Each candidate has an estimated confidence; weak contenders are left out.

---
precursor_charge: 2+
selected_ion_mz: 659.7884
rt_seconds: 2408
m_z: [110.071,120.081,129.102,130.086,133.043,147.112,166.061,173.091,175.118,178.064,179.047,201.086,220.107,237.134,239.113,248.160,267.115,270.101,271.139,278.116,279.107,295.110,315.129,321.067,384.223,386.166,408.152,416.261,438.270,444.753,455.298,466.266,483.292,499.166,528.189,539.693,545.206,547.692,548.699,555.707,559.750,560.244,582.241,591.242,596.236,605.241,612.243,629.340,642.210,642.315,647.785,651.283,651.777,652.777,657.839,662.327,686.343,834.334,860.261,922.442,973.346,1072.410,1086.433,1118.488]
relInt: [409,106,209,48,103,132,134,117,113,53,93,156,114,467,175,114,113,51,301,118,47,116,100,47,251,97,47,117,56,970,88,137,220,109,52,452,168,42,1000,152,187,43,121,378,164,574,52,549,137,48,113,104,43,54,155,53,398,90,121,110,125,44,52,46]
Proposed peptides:
1. AENAVEC[Carbamidomethyl]FQTK, carrying a sodium ion in place of a proton (+21.982 Da) at an undetermined site, probability 40%
Explained peaks:
  120.081 Imm-F
  129.102 y1-H2O+
  130.086 y1-NH3+
  133.043 Imm-C(cam)
  147.112 y1+
  173.091 a2+
  201.086 b2+
  248.160 y2+
  315.129 b3+
  386.166 b4+
  559.750 y9++
  834.334 y6+
  1118.488 y9+

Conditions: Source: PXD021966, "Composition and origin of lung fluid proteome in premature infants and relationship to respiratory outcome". The material is from Homo sapiens. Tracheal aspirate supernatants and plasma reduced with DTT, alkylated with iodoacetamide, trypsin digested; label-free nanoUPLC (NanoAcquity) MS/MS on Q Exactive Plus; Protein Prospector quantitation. Sample details: material: tracheal aspirate; clinical group: intubated premature infant with lung injury. Protein cleavage by trypsin. Fragmentation was carried out by HCD.